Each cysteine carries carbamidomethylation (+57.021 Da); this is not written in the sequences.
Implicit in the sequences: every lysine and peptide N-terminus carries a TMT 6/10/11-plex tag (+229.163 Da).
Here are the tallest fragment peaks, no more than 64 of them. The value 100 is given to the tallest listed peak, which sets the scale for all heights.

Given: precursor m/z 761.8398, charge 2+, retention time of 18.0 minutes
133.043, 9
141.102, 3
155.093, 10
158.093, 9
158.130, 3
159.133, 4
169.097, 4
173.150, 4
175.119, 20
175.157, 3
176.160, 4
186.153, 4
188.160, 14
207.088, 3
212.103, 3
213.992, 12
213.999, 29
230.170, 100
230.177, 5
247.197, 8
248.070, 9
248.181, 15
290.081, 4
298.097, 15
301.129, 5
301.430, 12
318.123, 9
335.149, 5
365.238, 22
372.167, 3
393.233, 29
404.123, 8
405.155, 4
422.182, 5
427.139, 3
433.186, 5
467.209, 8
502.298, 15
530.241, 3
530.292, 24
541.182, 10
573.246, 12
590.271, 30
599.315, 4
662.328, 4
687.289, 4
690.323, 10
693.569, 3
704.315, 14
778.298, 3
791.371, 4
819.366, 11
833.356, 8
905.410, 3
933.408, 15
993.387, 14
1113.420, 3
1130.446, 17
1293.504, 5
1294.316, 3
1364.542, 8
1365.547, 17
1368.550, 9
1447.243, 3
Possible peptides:
#1 YHCENPASCR (prob. 0.99)
Mods: only the fixed ones | Calculated monoisotopic mass: 1521.6656 Da | Precursor error: -0.3 ppm | Explained intensity: 70% | Bond coverage: 8 of 9 | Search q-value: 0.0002 | Neutral mass: 1521.665 Da
What each peak is: y_1 175.119; y_2 335.149; y_3 422.182; y_5 590.271; y_6 704.315; y_7 833.356; y_8 993.387; y_9 1130.446; b_1 393.233; b_2 530.292; b_3 690.323; b_4 819.366; b_5 933.408; b_5++ 467.209; y_1-NH3 158.093; y_2-NH3 318.123; y_3-NH3 405.155; y_5-NH3 573.246; y_6-NH3 687.289; y_9-NH3 1113.420; a_1 365.238; a_2 502.298; a_3 662.328; a_4 791.371; a_5 905.410; int PA-CO 141.102; int PA 169.097; int NP 212.103; int SC 248.070; int CE 290.081; int HC 298.097; int CEN 404.123; int HCE 427.139; int HCEN 541.182; imm C(cam) 133.043; tag ion 230.170

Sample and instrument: The biological material was derived from Mus musculus. Sample details: run type: fraction series; material: hippocampus; time: 12 months of age; extract: RIPA-insoluble fraction (8 M urea, 2% SDS); tmt mix: wild type and N40K transgenic; fraction: 28. The digestion used trypsin. Instrument and fragmentation method: Q Exactive HF, HCD.